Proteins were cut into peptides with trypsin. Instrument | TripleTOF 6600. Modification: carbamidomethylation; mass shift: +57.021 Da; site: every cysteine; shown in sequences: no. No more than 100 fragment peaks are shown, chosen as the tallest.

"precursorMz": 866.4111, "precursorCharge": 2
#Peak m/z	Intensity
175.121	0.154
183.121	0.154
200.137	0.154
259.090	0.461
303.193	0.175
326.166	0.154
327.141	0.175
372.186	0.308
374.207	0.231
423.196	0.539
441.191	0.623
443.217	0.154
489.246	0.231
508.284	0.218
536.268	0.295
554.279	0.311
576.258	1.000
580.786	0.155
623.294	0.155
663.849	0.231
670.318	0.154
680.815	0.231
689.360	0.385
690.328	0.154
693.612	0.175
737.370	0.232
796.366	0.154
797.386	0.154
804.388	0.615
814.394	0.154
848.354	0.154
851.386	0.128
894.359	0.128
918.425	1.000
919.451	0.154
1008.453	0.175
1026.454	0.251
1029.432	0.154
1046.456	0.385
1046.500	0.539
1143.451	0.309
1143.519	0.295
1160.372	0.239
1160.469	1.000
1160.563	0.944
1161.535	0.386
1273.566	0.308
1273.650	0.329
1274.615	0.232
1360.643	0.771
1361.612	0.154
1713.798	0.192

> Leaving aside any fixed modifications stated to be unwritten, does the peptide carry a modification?
Modifications to report: none.

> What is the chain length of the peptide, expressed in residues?
15 residues.

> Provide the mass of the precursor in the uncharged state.
In daltons, 1730.808, from (m/z − 1.00728) × 2.

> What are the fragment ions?
ion	m/z
y1+ +R	175.12
y3+ +AQ	374.21
y4+ +D	489.25
y6+ +IS	689.36
y7+ +D	804.39
y8+ +N	918.43
y9+ +Q	1046.50
y12+ +SLN	1360.64
y12++	680.82
y13++ +L	737.37
b2+ +EE	259.09
b7+	814.39
y10-NH3+	1143.52
b4-H2O+	441.19
b5-H2O+	554.28
b9-NH3+	1026.45

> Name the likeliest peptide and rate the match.
EELSLNQNDISDAQR
Confidence: high